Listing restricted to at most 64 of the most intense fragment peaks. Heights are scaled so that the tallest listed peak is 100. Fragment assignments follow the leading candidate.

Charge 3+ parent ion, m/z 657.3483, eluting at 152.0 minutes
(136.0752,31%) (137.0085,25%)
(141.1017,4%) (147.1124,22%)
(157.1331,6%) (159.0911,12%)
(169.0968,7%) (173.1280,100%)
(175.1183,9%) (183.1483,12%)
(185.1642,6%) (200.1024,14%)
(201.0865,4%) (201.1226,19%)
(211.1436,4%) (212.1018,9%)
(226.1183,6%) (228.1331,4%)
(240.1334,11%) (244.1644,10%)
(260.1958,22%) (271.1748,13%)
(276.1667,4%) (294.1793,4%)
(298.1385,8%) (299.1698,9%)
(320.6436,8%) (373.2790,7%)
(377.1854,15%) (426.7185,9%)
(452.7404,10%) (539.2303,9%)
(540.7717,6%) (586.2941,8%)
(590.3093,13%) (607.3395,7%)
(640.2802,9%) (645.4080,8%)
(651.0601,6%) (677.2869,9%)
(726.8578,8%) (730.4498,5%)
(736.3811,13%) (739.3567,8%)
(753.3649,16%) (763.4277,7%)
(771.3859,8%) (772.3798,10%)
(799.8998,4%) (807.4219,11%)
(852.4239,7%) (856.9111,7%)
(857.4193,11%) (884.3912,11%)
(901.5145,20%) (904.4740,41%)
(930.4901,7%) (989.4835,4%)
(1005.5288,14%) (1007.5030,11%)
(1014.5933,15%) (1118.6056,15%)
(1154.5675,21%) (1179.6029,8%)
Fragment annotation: y1 (147.1124), y2 (294.1793), y5 (607.3395), y6 (736.3811), y7 (807.4219), y8 (904.4740), y8++ (452.7404), y9 (1005.5288), y10 (1118.6056), b2 (211.1436), b7 (753.3649), b7++ (377.1854), b8 (852.4239), b8++ (426.7185), y5-NH3 (590.3093), a2 (183.1483), int PAE (298.1385), int PNFGSH (640.2802)
Candidates, best first:
- LPNFGSHVLTPAELEAFK | very strong, 99%
Chemical formula: C92H140N22O26
Bonds covered: 10 of 17
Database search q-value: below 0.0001
Observed mass: 1969.023 Da
Stretches of unproven order: L1-P2, N3-H7, L14-A16
Further peaks fit a co-eluting peptide: AAGVIWENVLLK [z=2] - b3 (200.1024), y2 (260.1958), b4 (299.1698), y3 (373.2790), y7 (901.5145), y8 (1014.5933)

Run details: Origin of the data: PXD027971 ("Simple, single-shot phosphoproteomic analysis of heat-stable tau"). Species in the dataset: Macaca mulatta and Rattus norvegicus. The sample: material: dorsolateral prefrontal cortex; time: 25.3 years of age; age group: aged; extract: heat-stable fraction, total lysate (unenriched). The digesting enzyme was trypsin. Acquired on Q Exactive.